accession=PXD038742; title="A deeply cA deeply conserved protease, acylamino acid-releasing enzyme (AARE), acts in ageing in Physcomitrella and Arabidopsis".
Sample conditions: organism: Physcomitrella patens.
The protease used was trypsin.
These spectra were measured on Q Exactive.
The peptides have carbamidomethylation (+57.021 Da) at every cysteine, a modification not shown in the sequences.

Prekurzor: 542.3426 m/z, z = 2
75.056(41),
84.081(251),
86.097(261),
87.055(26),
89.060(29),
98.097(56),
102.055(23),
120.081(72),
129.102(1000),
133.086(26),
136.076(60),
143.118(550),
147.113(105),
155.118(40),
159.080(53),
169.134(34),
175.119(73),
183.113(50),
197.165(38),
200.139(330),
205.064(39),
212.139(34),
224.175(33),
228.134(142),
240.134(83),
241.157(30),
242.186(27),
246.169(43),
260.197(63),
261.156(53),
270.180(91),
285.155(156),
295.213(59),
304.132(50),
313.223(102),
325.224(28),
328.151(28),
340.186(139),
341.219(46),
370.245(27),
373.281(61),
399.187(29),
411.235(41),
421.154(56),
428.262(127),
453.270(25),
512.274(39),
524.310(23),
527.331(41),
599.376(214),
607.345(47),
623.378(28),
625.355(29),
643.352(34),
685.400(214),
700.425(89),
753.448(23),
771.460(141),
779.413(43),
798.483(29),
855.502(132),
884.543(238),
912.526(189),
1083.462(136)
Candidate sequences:
1. AKLATPEILK | 99%
Modified residues: none; Chemical formula: C50H90N12O14; Calculated mass: 1082.6699 Da; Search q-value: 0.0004; Order not shown by the fragments: A1-K2, P6-E7
Peak assignments: 84.081 is immonium K-NH3 | 86.097 is immonium L/I | 102.055 is immonium E | 129.102 is y1-H2O | 147.113 is y1 | 183.113 is b2-NH3 | 200.139 is b2 | 242.186 is y2-H2O | 260.197 is y2 | 295.213 is b3-H2O | 313.223 is b3 | 328.151 is internal-TPE | 340.186 is internal-PEI | 373.281 is y3 | 399.187 is internal-ATPE | 453.270 is internal-PEIL | 599.376 is y5 | 700.425 is y6 | 753.448 is y7-H2O | 771.460 is y7 | 884.543 is y8